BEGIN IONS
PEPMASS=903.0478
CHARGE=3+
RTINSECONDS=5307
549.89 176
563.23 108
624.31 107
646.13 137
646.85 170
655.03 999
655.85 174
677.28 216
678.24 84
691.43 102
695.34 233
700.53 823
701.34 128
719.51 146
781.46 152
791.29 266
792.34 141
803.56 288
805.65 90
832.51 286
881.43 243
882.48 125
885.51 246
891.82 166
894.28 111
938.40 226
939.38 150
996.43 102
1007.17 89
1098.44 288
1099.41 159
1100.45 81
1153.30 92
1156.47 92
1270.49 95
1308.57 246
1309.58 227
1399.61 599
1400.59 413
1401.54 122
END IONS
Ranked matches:
1. [TMTpro]-DGFAGEDC[Carbamidomethyl]NEPLC[Carbamidomethyl]FNNC[Carbamidomethyl]NNR, 99%
Calculated monoisotopic mass: 2706.1182 Da | Bonds covered: 13 of 19 | Protein: Tenascin (Tnc, A0A8I6ARC1) | Position in protein: 272-291 | Observed mass: 2706.122 Da
Peak assignments:
m/z 563.23: y4
m/z 677.28: y5
m/z 791.29: y6
m/z 938.40: y7
m/z 1098.44: y8
m/z 549.89: y8^2+
m/z 1308.57: y10
m/z 655.03: y10^2+
m/z 719.51: y11^2+
m/z 624.31: b3
m/z 695.34: b4
m/z 881.43: b6
m/z 996.43: b7
m/z 1156.47: b8
m/z 1270.49: b9
m/z 1399.61: b10
m/z 700.53: b10^2+
m/z 805.65: b12^2+
m/z 885.51: b13^2+
m/z 1153.30: b17^2+
m/z 691.43: b10-H2O^2+
m/z 1007.17: y16^2+ or b15-H2O^2+
m/z 678.24: y5 13C
m/z 792.34: y6 13C
m/z 882.48: b6 13C
m/z 939.38: y7 13C
m/z 1099.41: y8 13C
m/z 1309.58: y10 13C
m/z 1400.59: b10 13C

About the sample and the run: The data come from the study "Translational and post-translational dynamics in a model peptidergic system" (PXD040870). This one is from Rattus norvegicus. Sample details: strain: Sprague Dawley; material: supraoptic nucleus (neuronal cell bodies); group: treatments mixed within TMT plex: control and 48 h water deprivation; fraction: 12. The peptides come from proteins digested with trypsin. Precursors were fragmented using CID; instrument: Orbitrap Fusion Lumos. MS2 resolution: low (0.5 m/z tolerance).